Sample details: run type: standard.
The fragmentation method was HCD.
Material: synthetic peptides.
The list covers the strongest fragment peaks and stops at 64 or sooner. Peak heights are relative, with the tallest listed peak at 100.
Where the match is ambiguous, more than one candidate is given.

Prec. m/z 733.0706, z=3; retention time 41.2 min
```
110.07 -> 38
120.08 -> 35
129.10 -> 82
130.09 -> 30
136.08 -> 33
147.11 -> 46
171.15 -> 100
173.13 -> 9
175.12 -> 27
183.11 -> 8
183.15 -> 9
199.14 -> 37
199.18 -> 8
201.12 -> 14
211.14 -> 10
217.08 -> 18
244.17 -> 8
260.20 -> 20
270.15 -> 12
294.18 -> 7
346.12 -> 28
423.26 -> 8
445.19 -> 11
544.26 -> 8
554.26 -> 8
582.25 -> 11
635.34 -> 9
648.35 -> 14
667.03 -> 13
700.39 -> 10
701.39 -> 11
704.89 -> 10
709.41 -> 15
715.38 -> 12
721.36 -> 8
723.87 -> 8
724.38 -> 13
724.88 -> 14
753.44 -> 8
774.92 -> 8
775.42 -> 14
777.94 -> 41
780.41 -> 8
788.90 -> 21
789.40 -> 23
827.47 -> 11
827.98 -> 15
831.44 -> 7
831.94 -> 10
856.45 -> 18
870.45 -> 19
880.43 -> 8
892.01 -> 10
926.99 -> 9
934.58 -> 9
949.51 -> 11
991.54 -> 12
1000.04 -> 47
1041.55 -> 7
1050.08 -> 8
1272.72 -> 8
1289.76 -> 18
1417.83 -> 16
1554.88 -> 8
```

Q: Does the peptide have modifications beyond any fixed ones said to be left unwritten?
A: No, there is none to report.

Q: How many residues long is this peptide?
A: Residues: 18.

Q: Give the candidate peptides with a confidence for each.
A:
  VVTDEVHQNQILRELYLK (99%)

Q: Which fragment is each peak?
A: Imm-H (110.07), y(1)-H2O (129.10), y(1)-NH3 (130.09), Imm-Y (136.08), y(1) (147.11), a(2) (171.15), internal VT-CO (173.13), internal VT-H2O (183.11), b(2) (199.14), internal VT (201.12), internal TD (217.08), y(2) (260.20), internal TDE (346.12), y(3) (423.26), internal VTDE (445.19), b(5) (544.26), y(5)-NH3 (648.35), y(11)^2+ (709.41), y(12)^2+ (777.94), y(13)^2+ (827.47), b(14)^2+ (831.44), b(14)^2+ iso1 (831.94), y(14)^2+ (892.01), y(7) (934.58), y(15)^2+ (949.51), y(16)^2+ (1000.04), y(10)-NH3 (1272.72), y(10) (1289.76), y(11) (1417.83), y(12) (1554.88)

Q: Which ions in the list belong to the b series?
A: b2, b5 and b14.

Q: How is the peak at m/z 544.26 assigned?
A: Assignment for m/z 544.26: b(5), i.e. the first 5 residues (VVTDE), charge 1+.

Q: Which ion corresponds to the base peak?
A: The identity of the m/z 171.15 peak is a(2): the first 2 residues (VV), charge 1+, minus CO.

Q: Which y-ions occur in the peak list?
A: y1, y2, y3, y7, y10, y11, y12, y13, y14, y15 and y16.